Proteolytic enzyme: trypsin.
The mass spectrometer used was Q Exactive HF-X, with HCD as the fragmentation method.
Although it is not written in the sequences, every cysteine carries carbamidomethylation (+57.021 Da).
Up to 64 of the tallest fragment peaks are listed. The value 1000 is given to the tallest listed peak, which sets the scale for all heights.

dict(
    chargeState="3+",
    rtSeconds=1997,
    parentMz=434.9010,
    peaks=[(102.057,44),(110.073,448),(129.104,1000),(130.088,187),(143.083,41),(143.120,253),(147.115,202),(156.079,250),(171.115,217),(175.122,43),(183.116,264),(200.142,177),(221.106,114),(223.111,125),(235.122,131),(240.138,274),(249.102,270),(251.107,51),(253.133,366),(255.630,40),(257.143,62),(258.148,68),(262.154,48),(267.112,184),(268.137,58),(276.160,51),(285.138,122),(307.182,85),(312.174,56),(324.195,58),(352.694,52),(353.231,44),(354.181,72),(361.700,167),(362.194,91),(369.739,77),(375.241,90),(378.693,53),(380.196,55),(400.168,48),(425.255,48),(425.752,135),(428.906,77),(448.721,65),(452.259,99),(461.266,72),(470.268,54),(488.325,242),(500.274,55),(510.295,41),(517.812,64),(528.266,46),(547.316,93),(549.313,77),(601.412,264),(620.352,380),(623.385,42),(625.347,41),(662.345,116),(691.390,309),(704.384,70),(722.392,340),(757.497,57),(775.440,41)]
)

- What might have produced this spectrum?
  {"HFDKLDGTLEK": "almost certain"}

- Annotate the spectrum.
  147.12 y(1), 276.16 y(2), 547.32 y(5), 662.35 y(6), 285.14 b(2), 400.17 b(3), 528.27 b(4), 378.69 b(6)^2, 129.10 y(1)-H2O, 130.09 y(1)-NH3, 258.15 y(2)-H2O, 255.63 b(4)-H2O^2, 312.17 b(5)-H2O^2, 448.72 b(8)-H2O^2, 257.14 a(2), 102.06 immonium E, 110.07 immonium H
Probable co-eluting peptide: EHILLSR (2+, m/z 434.26): 175.12 y(1), 262.15 y(2), 267.11 b(2), 375.24 y(3), 380.20 b(3), 488.33 y(4), 601.41 y(5)